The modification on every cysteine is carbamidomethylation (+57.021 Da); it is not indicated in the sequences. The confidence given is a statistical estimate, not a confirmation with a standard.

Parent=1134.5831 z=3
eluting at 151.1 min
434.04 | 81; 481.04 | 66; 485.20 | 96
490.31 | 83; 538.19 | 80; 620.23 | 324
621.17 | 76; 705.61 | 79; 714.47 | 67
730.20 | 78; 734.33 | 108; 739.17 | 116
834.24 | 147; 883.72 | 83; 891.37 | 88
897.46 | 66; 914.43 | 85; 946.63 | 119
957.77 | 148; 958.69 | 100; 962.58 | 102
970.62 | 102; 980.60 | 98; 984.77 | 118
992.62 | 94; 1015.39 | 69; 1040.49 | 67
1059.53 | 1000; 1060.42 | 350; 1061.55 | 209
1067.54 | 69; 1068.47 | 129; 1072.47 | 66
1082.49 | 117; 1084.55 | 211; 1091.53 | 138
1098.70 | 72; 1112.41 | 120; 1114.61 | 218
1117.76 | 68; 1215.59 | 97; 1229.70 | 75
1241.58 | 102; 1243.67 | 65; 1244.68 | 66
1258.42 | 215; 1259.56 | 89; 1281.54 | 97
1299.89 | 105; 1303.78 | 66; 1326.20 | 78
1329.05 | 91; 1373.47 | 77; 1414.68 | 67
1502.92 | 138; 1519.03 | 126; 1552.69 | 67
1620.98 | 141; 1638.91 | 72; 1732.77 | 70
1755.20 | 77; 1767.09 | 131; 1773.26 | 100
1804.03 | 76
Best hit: AMKPDEFAQIQQAVITQMLQAPQTLGEEASK [highly likely]
Modifications: none | Precursor mass error: +7.9 ppm | Cleavages seen: 8 of 30 | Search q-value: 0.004 | Protein match: Protease 3 (ptrA, P05458) | Location: 845-875 | Protein's organism: Escherichia coli | Observed mass: 3400.727 Da
Labelled peaks: 434.04 [y4], 620.23 [y6], 834.24 [y8], 962.58 [y9], 1059.53 [y10], 1258.42 [y12], 1502.92 [y14], 1067.54 [y29+++], 1112.41 [y11-H2O], 1114.61 [b10-NH3], 1326.20 [b24-H2O++], 1241.58 [b11-H2O or y12-NH3], 621.17 [y6 M+1], 1060.42 [y10 M+1]

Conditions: Species: Escherichia coli. Sample details: material: cells. Enzymatic digestion was performed using trypsin. Acquired on LTQ Orbitrap Elite with CID. The fragment scans are low resolution (about ±0.5 m/z).